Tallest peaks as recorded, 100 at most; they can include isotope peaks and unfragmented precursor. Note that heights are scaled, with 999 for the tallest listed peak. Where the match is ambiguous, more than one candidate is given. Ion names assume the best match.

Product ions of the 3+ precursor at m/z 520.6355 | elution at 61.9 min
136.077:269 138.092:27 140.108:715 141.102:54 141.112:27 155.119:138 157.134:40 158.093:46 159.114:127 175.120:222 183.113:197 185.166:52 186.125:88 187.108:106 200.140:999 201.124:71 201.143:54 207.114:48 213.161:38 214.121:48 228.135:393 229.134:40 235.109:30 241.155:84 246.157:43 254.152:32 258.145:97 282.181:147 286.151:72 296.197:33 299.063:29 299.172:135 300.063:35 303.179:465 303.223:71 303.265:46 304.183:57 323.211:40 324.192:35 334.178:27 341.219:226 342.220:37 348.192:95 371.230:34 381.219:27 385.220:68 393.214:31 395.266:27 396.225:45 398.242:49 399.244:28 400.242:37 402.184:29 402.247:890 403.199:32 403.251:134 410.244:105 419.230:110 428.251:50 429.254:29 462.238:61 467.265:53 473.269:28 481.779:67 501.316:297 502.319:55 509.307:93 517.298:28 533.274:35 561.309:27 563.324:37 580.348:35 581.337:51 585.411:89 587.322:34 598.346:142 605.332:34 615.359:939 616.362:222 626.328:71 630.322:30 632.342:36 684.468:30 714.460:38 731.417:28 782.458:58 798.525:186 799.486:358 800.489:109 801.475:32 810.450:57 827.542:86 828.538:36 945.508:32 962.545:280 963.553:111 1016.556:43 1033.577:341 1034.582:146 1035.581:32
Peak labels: 136.077 [imm Y]; 158.093 [y(1)-NH3]; 159.114 [int. SV-CO]; 175.120 [y(1)]; 183.113 [int. LS-H2O]; 186.125 [int. NV-CO]; 187.108 [int. SV]; 200.140 [a(2)]; 201.124 [int. LS]; 201.143 [a(2) M+1]; 207.114 [int. AY-CO]; 214.121 [int. NV]; 228.135 [b(2)]; 229.134 [y(2)-NH3]; 235.109 [int. AY]; 246.157 [y(2)]; 258.145 [int. SVA]; 286.151 [y(3)-NH3]; 299.172 [int. K[Propionyl]N]; 303.179 [y(3)]; 304.183 [y(3) M+1]; 323.211 [b(3)-H2O]; 324.192 [b(3)-NH3]; 334.178 [int. VAY]; 341.219 [b(3)]; 342.220 [b(3) M+1]; 348.192 [int. YK[Propionyl]]; 371.230 [int. LSVA]; 385.220 [y(4)-NH3]; 398.242 [int. K[Propionyl]NV]; 399.244 [int. K[Propionyl]NV M+1]; 400.242 [y(7)++]; 402.247 [y(4)]; 403.251 [y(4) M+1]; 410.244 [b(4)-H2O]; 419.230 [int. AYK[Propionyl]]; 428.251 [b(4)]; 429.254 [b(4) M+1]; 462.238 [int. YK[Propionyl]N]; 473.269 [b(8)++]; 481.779 [y(8)++]; 501.316 [y(5)]; 502.319 [y(5) M+1]; 509.307 [b(5)-H2O]; 517.298 [y(9)++]; 533.274 [int. AYK[Propionyl]N]; 561.309 [int. YK[Propionyl]NV]; 580.348 [b(6)-H2O]; 581.337 [b(6)-NH3]; 615.359 [y(6)]; 616.362 [y(6) M+1]; 782.458 [y(7)-NH3]; 799.486 [y(7)]; 800.489 [y(7) M+1]; 945.508 [y(8)-NH3]; 962.545 [y(8)]; 963.553 [y(8) M+1]; 1016.556 [y(9)-NH3]; 1033.577 [y(9)]; 1034.582 [y(9) M+1]; 1035.581 [y(9) M+2]
Best hit: NLLSVAYK[Propionyl]NVVGAR [strong]
Modifications: propionylation on K8
Molecular formula: C70H118N20O20
Calculated monoisotopic mass: 1558.8831 Da
Precursor mass error: +1.0 ppm
Matched intensity: 77%
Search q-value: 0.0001
Precursor neutral mass: 1558.885 Da
Stretches of unproven order: N1-L2

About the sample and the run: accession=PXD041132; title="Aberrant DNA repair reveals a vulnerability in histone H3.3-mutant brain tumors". Sample source (organism): Homo sapiens. Conditions of this sample: strain: U2OS; material: cells (histone gel bands from total extract). Enzyme used for proteolysis: trypsin. Instrument and fragmentation method: Q Exactive HF, HCD.